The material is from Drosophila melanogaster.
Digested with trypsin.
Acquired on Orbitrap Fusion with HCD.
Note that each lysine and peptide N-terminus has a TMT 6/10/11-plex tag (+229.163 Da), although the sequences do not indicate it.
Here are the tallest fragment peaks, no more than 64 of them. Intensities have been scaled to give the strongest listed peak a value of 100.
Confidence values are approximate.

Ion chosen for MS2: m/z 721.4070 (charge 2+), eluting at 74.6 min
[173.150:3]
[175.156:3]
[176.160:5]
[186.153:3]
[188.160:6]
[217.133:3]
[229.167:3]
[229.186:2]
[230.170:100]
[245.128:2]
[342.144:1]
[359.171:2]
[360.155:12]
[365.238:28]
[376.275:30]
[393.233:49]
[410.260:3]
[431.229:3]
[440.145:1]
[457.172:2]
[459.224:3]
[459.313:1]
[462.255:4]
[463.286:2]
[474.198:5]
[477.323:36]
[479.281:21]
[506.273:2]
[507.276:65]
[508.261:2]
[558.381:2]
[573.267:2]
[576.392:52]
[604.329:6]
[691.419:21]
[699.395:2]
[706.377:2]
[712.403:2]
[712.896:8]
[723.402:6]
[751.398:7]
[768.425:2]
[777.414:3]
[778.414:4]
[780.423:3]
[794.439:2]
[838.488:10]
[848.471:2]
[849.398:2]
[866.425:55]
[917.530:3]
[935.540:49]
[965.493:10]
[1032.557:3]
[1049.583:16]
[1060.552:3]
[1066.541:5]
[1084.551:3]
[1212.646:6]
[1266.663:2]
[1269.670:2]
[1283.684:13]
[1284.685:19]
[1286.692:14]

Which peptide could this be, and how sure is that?
YNPFDVTK
Match confidence: confident, 99%

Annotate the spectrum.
{"230.17": "intact tag", "507.28": "b2", "866.43": "b5", "576.39": "y3", "935.54": "y6", "393.23": "b1", "477.32": "y2", "376.28": "y1", "365.24": "a1", "479.28": "a2", "691.42": "y4", "1049.58": "y7", "360.16": "int(PFD)", "965.49": "b6", "838.49": "y5", "712.90": "precursor-NH3++", "751.40": "b4", "723.40": "a4", "604.33": "b3", "474.20": "int(NPFD)", "1066.54": "b7", "1032.56": "y7-NH3", "459.22": "int(PFDV)", "217.13": "int(PF-CO)", "917.53": "y6-H2O", "712.40": "precursor-H2O++", "849.40": "b5-NH3", "359.17": "int(NPF)", "245.13": "int(PF)", "558.38": "y3-H2O", "459.31": "y2-H2O"}